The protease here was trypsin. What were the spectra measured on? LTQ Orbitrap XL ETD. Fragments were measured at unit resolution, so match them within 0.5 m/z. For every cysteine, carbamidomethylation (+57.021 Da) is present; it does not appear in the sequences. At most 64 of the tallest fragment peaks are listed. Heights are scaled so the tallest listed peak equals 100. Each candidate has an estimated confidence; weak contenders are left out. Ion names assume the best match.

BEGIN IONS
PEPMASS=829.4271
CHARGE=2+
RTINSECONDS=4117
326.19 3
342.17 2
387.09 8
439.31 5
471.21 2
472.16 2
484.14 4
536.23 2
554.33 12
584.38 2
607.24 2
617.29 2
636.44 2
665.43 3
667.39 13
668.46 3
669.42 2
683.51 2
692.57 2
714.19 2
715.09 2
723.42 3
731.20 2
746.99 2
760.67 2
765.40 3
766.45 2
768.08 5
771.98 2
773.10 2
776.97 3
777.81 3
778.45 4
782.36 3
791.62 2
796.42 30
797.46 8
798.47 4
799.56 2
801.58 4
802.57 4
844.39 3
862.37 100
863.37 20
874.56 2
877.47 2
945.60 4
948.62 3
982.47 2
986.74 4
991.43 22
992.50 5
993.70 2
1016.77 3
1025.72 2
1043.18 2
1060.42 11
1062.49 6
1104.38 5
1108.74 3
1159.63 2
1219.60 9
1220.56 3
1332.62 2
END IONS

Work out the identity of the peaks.
ion	m/z
y8	862.37
b7	796.42
y9	991.43
y8 iso1	863.37
b6	667.39
b5	554.33
y11	1219.60
b7 iso1	797.46
b4	439.31
y9 iso1	992.50
b7-H2O	778.45
b3	326.19
y11 iso1	1220.56
y7	765.40
y8-H2O	844.39
b6 iso1	668.46
y13++	723.42
y5	607.24
b5-H2O	536.23
y12	1332.62

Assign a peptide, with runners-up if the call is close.
[Acetyl]-AVLIDLEPGTMDSVR 0.85